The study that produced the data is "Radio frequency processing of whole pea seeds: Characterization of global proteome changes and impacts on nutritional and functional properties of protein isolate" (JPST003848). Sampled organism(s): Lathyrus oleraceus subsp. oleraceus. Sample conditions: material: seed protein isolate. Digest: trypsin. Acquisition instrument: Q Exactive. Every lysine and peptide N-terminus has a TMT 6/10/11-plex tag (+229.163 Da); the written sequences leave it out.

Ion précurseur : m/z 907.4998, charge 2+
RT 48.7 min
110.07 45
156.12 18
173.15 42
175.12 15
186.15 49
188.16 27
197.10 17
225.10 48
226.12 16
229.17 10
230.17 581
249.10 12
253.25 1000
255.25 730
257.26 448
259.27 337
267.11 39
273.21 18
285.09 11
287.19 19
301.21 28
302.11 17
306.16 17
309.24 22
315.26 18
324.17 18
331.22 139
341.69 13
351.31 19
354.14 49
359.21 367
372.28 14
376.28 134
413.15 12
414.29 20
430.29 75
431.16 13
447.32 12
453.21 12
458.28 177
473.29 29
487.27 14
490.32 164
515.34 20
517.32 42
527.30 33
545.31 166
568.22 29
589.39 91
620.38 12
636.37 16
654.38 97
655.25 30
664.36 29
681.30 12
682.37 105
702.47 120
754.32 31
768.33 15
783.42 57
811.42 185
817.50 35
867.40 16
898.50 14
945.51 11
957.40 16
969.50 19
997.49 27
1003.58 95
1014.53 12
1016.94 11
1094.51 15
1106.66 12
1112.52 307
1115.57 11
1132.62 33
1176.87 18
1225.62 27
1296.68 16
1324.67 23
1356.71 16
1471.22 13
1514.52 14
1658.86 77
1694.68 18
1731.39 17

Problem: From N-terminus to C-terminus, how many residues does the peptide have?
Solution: 11 residues in total.

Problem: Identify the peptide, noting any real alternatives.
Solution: {"EVSHEWDLVNK": "secure, 99%"}

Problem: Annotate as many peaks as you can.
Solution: y1 at 376.28; y2 at 490.32; y3 at 589.39; y4 at 702.47; y5 at 817.50; y6 at 1003.58; y7 at 1132.62; y9 at 1356.71; b1 at 359.21; b2 at 458.28; b3 at 545.31; b4 at 682.37; b5 at 811.42; b6 at 997.49; b7 at 1112.52; b8 at 1225.62; b9 at 1324.67; y2-17 at 473.29; b3-18 at 527.30; b4-18 at 664.36; b7-18 at 1094.51; a1 at 331.22; a2 at 430.29; a3 at 517.32; a4 at 654.38; a5 at 783.42; a6 at 969.50; a9 at 1296.68; internal-VSH-18 at 306.16; internal-VSH at 324.17; internal-SHE at 354.14; internal-EWD-18 at 413.15; internal-EWD at 431.16; internal-VSHE at 453.21; internal-HEWD at 568.22; imm H at 110.07; intact tag at 230.17

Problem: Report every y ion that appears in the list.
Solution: y1, y2, y3, y4, y5, y6, y7 and y9.

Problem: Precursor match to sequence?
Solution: Calculated m/z: 907.4961; error: +4.1 ppm.

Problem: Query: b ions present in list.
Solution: b1, b2, b3, b4, b5, b6, b7, b8 and b9.

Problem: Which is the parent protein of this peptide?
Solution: Histidine kinase/HSP90-like ATPase domain-containing protein (KIW84_054678, A0A9D5AIS4, Pisum sativum), residues 253 to 263.